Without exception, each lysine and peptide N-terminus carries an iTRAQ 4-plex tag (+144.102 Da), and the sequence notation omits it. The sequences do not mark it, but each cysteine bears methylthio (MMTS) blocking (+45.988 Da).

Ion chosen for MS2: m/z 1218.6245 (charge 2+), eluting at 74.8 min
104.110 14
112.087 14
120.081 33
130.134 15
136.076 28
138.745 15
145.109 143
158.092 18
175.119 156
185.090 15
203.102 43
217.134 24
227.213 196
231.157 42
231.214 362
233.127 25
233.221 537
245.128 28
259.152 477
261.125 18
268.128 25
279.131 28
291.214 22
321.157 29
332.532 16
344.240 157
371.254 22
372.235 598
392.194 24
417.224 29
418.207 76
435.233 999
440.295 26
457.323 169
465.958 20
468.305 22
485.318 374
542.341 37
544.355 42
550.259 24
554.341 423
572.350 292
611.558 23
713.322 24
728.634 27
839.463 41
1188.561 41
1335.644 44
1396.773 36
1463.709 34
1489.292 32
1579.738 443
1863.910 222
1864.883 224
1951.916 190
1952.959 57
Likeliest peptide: NLLSPSTPFFFNTLYDPYR (99%)
Formula: C114[13C]3H166N25[15N]O31
Monoisotopic mass: 2435.2283 Da
Mass error: +2.5 ppm
Explained intensity: 74%
Cleavages seen: 11 of 18
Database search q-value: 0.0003
Fragment annotation: {"R-NH3 immonium": 112.087, "F immonium": 120.081, "Y immonium": 136.076, "intact tag": 145.109, "y1-NH3": 158.092, "y1": 175.119, "SP internal": 185.090, "PF-CO internal": 217.134, "a1": 231.157, "PF internal": 245.128, "b1": 259.152, "y2-NH3": 321.157, "a2": 344.240, "b2": 372.235, "PFF internal": 392.194, "y3-H2O": 417.224, "y3-NH3": 418.207, "y3": 435.233, "a3": 457.323, "b3": 485.318, "a4": 544.355, "y4": 550.259, "b4-H2O": 554.341, "b4": 572.350, "y5": 713.322, "b7-H2O": 839.463, "y9": 1188.561, "y10": 1335.644, "y12": 1579.738, "y15": 1864.883, "y16": 1951.916}

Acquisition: The study's record names Triticum aestivum and Triticum turgidum subsp. durum. Experimental condition: material: wholemeal flour (grain); extract: total extractable protein (50% 1-propanol, Tris-HCl, DTT), tryptic peptides; itraq mix: control cultivar (114, 116) and ATI-silenced line (115, 117). Proteolytic enzyme: trypsin. The measurements were made on Q Exactive HF.